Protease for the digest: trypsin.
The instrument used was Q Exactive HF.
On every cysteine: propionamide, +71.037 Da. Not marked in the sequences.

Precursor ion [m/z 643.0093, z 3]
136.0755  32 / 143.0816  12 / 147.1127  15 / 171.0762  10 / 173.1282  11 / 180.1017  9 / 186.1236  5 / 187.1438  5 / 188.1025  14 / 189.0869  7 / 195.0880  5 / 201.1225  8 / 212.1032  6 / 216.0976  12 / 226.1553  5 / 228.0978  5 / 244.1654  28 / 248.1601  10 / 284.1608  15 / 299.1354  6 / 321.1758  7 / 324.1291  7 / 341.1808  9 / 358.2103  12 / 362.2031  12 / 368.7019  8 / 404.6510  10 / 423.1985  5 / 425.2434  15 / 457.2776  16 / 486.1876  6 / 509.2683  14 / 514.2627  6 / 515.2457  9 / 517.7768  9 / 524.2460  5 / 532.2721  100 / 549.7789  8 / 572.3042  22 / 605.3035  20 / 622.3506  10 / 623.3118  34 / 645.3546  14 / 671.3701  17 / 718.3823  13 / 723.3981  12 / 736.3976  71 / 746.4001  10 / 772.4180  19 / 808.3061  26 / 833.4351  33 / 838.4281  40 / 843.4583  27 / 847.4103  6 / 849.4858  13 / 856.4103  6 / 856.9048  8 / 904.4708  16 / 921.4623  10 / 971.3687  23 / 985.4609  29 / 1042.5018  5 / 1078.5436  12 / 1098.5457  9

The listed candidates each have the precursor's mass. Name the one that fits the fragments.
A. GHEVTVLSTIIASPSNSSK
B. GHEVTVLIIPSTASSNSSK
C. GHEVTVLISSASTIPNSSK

C, namely GHEVTVLISSASTIPNSSK. How many b and y ions does each candidate match? 10 for A, 13 for B and 18 for C.

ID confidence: 99%
Peak labels: y1 at 147.11, int. ST-H2O at 171.08, int. VT-CO at 173.13, int. ST at 189.09, b2 at 195.09, int. VT at 201.12, b4++ at 212.10, int. PNS at 299.14, y3 at 321.18, b3 at 324.13, b7++ at 368.70, b4 at 423.20, b8++ at 425.24, y5-H2O at 514.26, y5-NH3 at 515.25, b5 at 524.25, y5 at 532.27, b6-H2O at 605.30, b6 at 623.31, y6 at 645.35, b7-H2O at 718.38, b7 at 736.40, y7 at 746.40, y8 at 833.44, b17-H2O++ at 838.43, b8 at 849.49, y9 at 904.47, y11 at 1078.54